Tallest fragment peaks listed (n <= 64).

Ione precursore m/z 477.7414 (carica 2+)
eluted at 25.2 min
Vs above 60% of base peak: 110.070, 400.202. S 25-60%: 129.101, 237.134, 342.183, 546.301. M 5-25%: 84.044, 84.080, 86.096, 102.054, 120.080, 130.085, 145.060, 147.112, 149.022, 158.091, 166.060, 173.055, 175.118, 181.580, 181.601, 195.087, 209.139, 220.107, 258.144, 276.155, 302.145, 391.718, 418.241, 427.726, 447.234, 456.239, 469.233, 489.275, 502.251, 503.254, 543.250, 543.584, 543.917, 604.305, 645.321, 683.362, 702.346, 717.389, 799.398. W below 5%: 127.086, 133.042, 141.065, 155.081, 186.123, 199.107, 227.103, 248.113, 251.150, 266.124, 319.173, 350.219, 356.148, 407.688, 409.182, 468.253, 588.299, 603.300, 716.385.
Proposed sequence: [Carbamyl]-EVHGAVGSR
ID confidence: 0.85
Formula: C38H63N15O14 | Calculated mass: 953.4679 Da | Error: +0.4 ppm | Intensity explained: 41% | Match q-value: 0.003 | Protein: Myelin protein P0 (MPZ, P25189) | Position in protein: 37-45
Fragment matches:
84.044 → immonium E-H2O
102.054 → immonium E
110.070 → immonium H
145.060 → a1
158.091 → y1-NH3
173.055 → b1
175.118 → y1
266.124 → int HGA
302.145 → y3-NH3
319.173 → y3
342.183 → y7++
391.718 → y8++
409.182 → b3
418.241 → y4
469.233 → prec-NH3++
489.275 → y5
546.301 → y6
683.362 → y7

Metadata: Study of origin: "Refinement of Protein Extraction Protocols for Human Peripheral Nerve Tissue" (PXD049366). The material is from Homo sapiens. Experimental condition: material: sural nerve tissue, fresh frozen; extract: RIPA buffer then 8 M urea, Bullet Blender; dose: 600 µg tissue. The digesting enzyme was trypsin. Acquisition: HCD on Orbitrap Eclipse.